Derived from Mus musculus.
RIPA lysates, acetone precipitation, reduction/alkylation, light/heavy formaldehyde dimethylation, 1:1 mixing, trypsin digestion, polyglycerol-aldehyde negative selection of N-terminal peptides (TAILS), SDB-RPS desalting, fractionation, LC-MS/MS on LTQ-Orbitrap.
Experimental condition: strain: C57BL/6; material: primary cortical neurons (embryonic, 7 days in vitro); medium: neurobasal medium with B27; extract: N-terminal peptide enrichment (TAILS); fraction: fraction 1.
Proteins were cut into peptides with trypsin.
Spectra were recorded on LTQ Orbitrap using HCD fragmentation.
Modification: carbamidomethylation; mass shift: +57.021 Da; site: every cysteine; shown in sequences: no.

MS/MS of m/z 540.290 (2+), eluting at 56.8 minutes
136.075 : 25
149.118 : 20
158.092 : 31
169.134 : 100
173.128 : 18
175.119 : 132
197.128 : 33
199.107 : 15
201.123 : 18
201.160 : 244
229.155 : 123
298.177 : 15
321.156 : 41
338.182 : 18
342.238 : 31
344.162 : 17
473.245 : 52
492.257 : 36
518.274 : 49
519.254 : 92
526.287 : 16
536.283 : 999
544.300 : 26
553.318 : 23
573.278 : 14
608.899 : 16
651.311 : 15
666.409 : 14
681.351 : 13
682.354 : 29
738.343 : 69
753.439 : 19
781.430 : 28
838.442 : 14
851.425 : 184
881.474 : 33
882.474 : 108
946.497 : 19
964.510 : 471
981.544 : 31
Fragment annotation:
y1 +R	175.119
y2 +Y	338.182
y4 +PT	536.283
y5 +D	651.311
y6 +S	738.343
y7 +L	851.425
y8 +L	964.510
b2 +(+28.03)-SL	229.155
b3 +L	342.238
b5 +SD	544.300
y1-NH3	158.092
y2-NH3	321.156
y4-H2O	518.274
y4-NH3	519.254
y8-H2O	946.497
b5-H2O	526.287
a2	201.160
int LS-CO	173.128
int PT	199.107
int LS	201.123
immonium Y	136.075
Peptide: (+28.03)-SLLSDPTYR, very likely, 90%
Elemental formula: C48H78N12O16
Monoisotopic mass: 1078.5659 Da
Explained intensity: 81%
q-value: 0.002
Protein match: Stress-induced-phosphoprotein 1 (Stip1, Q60864)
Species: Mus musculus
Neutral mass: 1078.565 Da